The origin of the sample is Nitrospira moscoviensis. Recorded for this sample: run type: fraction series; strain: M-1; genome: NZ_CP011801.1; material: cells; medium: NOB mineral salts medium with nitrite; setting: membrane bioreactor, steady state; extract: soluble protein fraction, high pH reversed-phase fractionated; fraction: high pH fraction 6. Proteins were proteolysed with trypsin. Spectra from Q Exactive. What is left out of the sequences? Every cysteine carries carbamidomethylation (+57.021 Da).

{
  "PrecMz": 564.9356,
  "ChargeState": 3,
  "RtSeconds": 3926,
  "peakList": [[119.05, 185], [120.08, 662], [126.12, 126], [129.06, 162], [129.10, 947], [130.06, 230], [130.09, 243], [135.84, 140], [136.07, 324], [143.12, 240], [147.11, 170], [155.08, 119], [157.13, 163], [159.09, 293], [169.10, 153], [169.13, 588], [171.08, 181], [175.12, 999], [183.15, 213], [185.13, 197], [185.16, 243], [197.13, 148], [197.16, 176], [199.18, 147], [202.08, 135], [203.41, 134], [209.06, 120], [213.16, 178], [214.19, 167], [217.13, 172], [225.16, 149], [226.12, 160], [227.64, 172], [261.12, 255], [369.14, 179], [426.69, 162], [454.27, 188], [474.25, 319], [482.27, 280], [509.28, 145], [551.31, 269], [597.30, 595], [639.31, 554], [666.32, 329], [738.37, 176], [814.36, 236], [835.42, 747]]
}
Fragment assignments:
175.12 → y_1 +R
639.31 → y_4 +WFM
738.37 → y_5 +V
835.42 → y_6 +P
482.27 → b_4
597.30 → b_5 +D
120.08 → F immonium
159.09 → W immonium
Suggested sequence: REPVDCTPVWFMR (0.99)
Mods: only the fixed ones
Chemical formula: C75H113N21O20S2
Theoretical neutral mass: 1691.7912 Da
Precursor mass error: -3.7 ppm
Intensity explained: 33%
Backbone bonds with an ion: 6 of 12
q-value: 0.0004
Protein match: Uroporphyrinogen decarboxylase (hemE, A0A0K2G989)